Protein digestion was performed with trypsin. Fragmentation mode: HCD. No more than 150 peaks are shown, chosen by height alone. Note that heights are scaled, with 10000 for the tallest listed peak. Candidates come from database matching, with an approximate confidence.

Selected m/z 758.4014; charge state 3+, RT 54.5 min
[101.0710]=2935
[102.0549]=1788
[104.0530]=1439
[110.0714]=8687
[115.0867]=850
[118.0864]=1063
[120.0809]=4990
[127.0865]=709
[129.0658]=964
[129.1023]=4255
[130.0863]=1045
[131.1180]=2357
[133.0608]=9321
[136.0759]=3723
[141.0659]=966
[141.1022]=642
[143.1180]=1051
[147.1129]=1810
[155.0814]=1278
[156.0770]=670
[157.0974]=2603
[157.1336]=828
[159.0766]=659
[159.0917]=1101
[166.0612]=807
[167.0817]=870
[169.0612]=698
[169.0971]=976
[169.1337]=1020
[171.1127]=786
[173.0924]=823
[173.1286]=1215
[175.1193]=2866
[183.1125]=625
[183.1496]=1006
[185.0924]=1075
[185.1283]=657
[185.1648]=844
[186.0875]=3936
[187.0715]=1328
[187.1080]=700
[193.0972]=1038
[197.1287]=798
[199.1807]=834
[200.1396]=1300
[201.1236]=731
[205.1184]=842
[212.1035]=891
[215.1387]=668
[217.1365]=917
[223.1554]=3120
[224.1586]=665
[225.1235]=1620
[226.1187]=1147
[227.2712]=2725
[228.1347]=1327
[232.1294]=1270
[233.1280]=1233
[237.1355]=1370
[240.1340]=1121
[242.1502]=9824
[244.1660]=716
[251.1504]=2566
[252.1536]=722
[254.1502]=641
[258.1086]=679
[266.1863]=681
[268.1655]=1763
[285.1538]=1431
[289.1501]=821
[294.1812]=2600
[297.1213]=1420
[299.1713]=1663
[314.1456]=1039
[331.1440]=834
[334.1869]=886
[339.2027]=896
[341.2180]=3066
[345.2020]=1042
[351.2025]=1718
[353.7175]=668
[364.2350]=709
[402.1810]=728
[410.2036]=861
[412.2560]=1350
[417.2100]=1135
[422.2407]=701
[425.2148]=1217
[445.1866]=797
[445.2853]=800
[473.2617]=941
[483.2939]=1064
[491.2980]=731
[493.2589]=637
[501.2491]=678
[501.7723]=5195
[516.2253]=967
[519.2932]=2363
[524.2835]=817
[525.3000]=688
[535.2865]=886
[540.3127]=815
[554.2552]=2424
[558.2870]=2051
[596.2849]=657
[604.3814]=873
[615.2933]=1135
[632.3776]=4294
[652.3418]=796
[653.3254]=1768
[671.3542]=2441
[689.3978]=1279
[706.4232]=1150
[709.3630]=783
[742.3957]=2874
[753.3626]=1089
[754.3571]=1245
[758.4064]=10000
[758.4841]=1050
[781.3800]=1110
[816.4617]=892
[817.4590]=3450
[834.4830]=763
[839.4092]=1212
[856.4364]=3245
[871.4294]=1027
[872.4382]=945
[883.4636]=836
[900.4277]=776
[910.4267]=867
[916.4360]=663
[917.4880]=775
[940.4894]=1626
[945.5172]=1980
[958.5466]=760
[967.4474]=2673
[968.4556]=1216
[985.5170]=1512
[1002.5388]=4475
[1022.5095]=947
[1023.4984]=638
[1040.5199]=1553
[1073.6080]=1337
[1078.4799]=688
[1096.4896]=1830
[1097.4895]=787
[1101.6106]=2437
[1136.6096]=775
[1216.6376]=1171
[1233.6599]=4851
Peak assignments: 242.1502 b2 | 133.0608 y1 | 1233.6599 y13 | 856.4364 b9 | 341.2180 b3 | 101.0710 Imm-Q | 742.3957 b8 | 294.1812 internal-PPV | 671.3542 b7 | 519.2932 internal-PPVGPA | 351.2025 internal-PPVG | 299.1713 internal-QVA | 940.4894 y10 | 225.1235 b2-NH3 | 1040.5199 b11 | 104.0530 Imm-M | 285.1538 internal-QGV | 412.2560 b4 | 232.1294 y2 | 839.4092 b9-NH3 | 226.1187 internal-GPA | 417.2100 y4 | 483.2939 b5 | 314.1456 internal-GQQ | 1022.5095 b11-H2O | 339.2027 internal-GPAL | 535.2865 internal-PSPPVG | 883.4636 y9 | 331.1440 internal-AAGM | 289.1501 y3 | 540.3127 b6 | 1136.6096 y12 | 422.2407 internal-PVGPA | 254.1502 internal-PVG | 1023.4984 b11-NH3
Sequence: LQVAAGMANPSPPVGPALGQQGVN (confidence 90%)
Mods: none | Precursor error: +8.3 ppm | Intensity explained: 29% | Bonds covered: 16 of 23 | Observed mass: 2272.182 Da | Specificity: one end was not made by the enzyme | Order not fixed by the main ion series: L1-Q2, P10-S11, P13-V14, P16-Q20